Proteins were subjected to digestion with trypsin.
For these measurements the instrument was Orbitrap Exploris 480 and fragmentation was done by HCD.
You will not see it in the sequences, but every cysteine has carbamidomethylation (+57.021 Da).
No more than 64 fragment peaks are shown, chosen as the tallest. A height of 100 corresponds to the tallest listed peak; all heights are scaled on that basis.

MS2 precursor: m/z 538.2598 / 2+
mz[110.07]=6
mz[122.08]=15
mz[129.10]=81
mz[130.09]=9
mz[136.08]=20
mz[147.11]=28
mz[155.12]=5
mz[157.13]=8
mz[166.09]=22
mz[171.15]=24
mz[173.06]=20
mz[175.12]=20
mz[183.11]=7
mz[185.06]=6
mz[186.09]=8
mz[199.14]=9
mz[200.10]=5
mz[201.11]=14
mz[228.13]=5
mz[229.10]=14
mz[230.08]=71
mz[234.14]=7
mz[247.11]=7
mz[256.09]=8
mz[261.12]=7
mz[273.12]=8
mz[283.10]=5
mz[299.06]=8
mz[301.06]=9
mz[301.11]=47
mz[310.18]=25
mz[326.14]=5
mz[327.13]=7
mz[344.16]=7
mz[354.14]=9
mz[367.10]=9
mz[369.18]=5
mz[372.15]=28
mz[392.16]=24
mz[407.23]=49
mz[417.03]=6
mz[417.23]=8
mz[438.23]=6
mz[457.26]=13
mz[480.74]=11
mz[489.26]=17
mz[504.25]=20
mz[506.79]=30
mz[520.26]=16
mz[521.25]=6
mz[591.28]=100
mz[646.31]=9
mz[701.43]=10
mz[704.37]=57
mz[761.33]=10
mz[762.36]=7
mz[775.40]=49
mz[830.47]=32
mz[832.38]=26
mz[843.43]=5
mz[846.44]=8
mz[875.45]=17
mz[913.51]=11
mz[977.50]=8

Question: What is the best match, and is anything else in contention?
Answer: DGGAAISSGNAR
ID confidence: 0.99

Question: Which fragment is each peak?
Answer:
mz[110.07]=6 n/a
mz[122.08]=15 n/a
mz[129.10]=81 n/a
mz[130.09]=9 n/a
mz[136.08]=20 n/a
mz[147.11]=28 n/a
mz[155.12]=5 n/a
mz[157.13]=8 n/a
mz[166.09]=22 n/a
mz[171.15]=24 n/a
mz[173.06]=20 b2
mz[175.12]=20 y1
mz[183.11]=7 n/a
mz[185.06]=6 n/a
mz[186.09]=8 int GGA
mz[199.14]=9 n/a
mz[200.10]=5 int GAA
mz[201.11]=14 n/a
mz[228.13]=5 n/a
mz[229.10]=14 n/a
mz[230.08]=71 b3
mz[234.14]=7 n/a
mz[247.11]=7 n/a
mz[256.09]=8 n/a
mz[261.12]=7 n/a
mz[273.12]=8 a4
mz[283.10]=5 b4-H2O
mz[299.06]=8 n/a
mz[301.06]=9 n/a
mz[301.11]=47 b4
mz[310.18]=25 n/a
mz[326.14]=5 n/a
mz[327.13]=7 n/a
mz[344.16]=7 a5
mz[354.14]=9 b5-H2O
mz[367.10]=9 n/a
mz[369.18]=5 n/a
mz[372.15]=28 b5
mz[392.16]=24 n/a
mz[407.23]=49 n/a
mz[417.03]=6 n/a
mz[417.23]=8 n/a
mz[438.23]=6 n/a
mz[457.26]=13 n/a
mz[480.74]=11 y11 2+
mz[489.26]=17 n/a
mz[504.25]=20 y5
mz[506.79]=30 n/a
mz[520.26]=16 n/a
mz[521.25]=6 n/a
mz[591.28]=100 y6
mz[646.31]=9 n/a
mz[701.43]=10 n/a
mz[704.37]=57 y7
mz[761.33]=10 n/a
mz[762.36]=7 n/a
mz[775.40]=49 y8
mz[830.47]=32 n/a
mz[832.38]=26 n/a
mz[843.43]=5 n/a
mz[846.44]=8 y9
mz[875.45]=17 n/a
mz[913.51]=11 n/a
mz[977.50]=8 n/a

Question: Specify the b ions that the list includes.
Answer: b2, b3, b4 and b5.

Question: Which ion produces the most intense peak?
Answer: Peak at m/z 591.28, assigned y6: the last 6 residues (SSGNAR), charge 1+.

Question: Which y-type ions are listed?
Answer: y1, y5, y6, y7, y8, y9 and y11.